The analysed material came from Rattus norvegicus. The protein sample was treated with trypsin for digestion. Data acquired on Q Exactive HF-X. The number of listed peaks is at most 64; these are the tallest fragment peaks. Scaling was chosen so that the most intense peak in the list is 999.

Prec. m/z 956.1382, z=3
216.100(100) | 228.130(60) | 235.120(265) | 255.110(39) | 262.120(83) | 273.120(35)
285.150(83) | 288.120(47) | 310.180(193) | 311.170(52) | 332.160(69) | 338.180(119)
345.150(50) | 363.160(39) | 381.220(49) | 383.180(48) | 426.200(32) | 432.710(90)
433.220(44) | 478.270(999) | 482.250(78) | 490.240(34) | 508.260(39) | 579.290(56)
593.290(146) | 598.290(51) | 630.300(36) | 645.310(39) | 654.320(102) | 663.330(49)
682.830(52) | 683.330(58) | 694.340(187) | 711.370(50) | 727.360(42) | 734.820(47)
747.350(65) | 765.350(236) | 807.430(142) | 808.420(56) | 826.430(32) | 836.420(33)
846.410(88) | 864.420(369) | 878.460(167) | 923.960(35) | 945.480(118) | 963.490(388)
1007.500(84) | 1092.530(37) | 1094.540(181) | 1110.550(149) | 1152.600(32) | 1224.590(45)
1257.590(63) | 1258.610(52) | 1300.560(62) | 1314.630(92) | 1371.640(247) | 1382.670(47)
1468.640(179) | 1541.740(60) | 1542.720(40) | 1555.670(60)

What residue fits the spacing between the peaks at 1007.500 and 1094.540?
A gap of 87.040 fits serine (S), residue mass 87.032.

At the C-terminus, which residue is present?
That is lysine (K).

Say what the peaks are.
310.180 = y2 | 381.220 = y3 | 478.270 = y4 | 593.290 = y5 | 694.340 = y6 | 807.430 = y7 | 878.460 = y8 | 1007.500 = y9 | 1094.540 = y10 | 1257.590 = y11 | 1314.630 = y12 | 1371.640 = y13 | 1541.740 = y15 | 235.120 = b2 | 508.260 = b5 | 579.290 = b6 | 765.350 = b8 | 383.180 = b8++ | 864.420 = b9 | 432.710 = b9++ | 963.490 = b10 | 482.250 = b10++ | 1110.550 = b11 | 1224.590 = b12 | 663.330 = b13++ | 1382.670 = b14 | 490.240 = b5-H2O | 747.350 = b8-H2O | 846.410 = b9-H2O | 945.480 = b10-H2O | 1092.530 = b11-H2O | 654.320 = b13-H2O++ | 682.830 = b14-H2O++ | 683.330 = b14-NH3++ | 216.100 = internal NT | 255.110 = internal NTG-H2O | 262.120 = internal FN | 273.120 = internal NTG | 288.120 = internal SEA | 332.160 = internal PAY

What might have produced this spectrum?
1) HPSSVAGEVVFNTGLGGYSEALTDPAYK, confident

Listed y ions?
y2, y3, y4, y5, y6, y7, y8, y9, y10, y11, y12, y13 and y15.